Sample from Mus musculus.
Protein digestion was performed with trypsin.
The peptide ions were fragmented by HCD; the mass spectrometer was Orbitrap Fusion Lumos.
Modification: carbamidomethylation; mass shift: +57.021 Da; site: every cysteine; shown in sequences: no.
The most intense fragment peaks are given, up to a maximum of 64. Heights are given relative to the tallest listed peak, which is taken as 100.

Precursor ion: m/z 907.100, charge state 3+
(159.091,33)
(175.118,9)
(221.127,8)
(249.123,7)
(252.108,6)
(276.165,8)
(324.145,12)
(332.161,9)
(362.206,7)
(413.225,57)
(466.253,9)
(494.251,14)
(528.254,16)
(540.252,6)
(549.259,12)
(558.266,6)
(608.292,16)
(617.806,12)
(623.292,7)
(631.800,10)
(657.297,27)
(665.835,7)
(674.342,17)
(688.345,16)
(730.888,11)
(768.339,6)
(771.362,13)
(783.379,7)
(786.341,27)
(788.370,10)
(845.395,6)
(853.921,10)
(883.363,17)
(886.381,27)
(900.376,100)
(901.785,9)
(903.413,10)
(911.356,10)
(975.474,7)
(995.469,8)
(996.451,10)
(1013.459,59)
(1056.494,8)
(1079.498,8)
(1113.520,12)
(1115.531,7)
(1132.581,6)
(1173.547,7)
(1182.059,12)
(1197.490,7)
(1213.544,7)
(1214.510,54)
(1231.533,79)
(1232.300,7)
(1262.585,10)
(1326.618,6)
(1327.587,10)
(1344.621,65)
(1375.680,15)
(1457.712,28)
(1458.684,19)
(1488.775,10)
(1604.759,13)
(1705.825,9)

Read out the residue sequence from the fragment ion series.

For the precursor at m/z 907.100 in charge state 3+, the neutral mass is 2718.278 Da.

y ladder, read from the C-terminal end, beginning with water plus a proton (19.018):
y1 175.118: +156.100 = R
y2 276.165: +101.047 = T
y3 413.225: +137.060 = H
y4 528.254: +115.029 = D
y5 657.297: +129.043 = E
y6 786.341: +129.044 = E
y7 900.376: +114.035 = N
y8 1013.459: +113.083 = L/I
y? 1231.533: +218.074 = a gap that could be A + M(+15.99), or M + S
y? 1344.621: +113.088 = L/I
y? 1457.712: +113.091 = L/I
y? 1705.825: +248.113 = a gap that could be F + T
The gap from the last y ion to the whole peptide (MH+) is 1013.46, which corresponds to an unassigned stretch

Here is the b series, read from the N-terminus and starting from a proton (1.007):
b? 494.251: +493.244 = an unassigned stretch
b? 608.292: +114.041 = N
b? 771.362: +163.070 = Y
b? 886.381: +115.019 = D
b? 1115.531: +229.150 = a gap that could be K + T
b? 1262.585: +147.054 = F
b? 1375.680: +113.095 = L/I
b? 1488.775: +113.095 = L/I

Given the precursor mass, the b ion at 886.381 and the y ion at 1705.825 break bonds that are 128.09 apart: K
Given the precursor mass, the b ion at 1115.531 and the y ion at 1705.825 break bonds that are 101.06 apart: T

Sequence with mass gaps: <493.244>NYDKTFLL<218.074>LNEEDHTR. I and L are not distinguished.

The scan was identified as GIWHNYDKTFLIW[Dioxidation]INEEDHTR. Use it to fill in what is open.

493.244 = GIWH (calculated 493.244)
218.074 = W[Dioxidation] (calculated 218.069)
Its calculated mass is 2718.283 Da, and the precursor gives 2718.278.

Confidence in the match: 0.90
Peak identities: immonium W at 159.091; y1 at 175.118; internal TF-28 at 221.127; internal TF at 249.123; internal HN at 252.108; y2 at 276.165; internal WH at 324.145; internal IW[Dioxidation] at 332.161; internal TFL at 362.206; y3 at 413.225; a4 at 466.253; b4 at 494.251; y4 at 528.254; b9-18^2+ at 549.259; b9^2+ at 558.266; b5 at 608.292; b10-17^2+ at 623.292; b10^2+ at 631.800; y5 at 657.297; b11^2+ at 688.345; y6-18 at 768.339; b6 at 771.362; y6 at 786.341; y18^3+ at 788.370; b13-17^2+ at 845.395; b13^2+ at 853.921; y7-17 at 883.363; b7 at 886.381; y7 at 900.376; y8-18 at 995.469; b8-18 at 996.451; y8 at 1013.459; y16^2+ at 1056.494; y17^2+ at 1113.520; b9 at 1115.531; y18-17^2+ at 1173.547; y18^2+ at 1182.059; y9-18 at 1213.544; y9-17 at 1214.510; y9 at 1231.533; b10 at 1262.585; y10-18 at 1326.618; y10-17 at 1327.587; y10 at 1344.621; b11 at 1375.680; y11 at 1457.712; b12 at 1488.775; y12 at 1604.759; y13 at 1705.825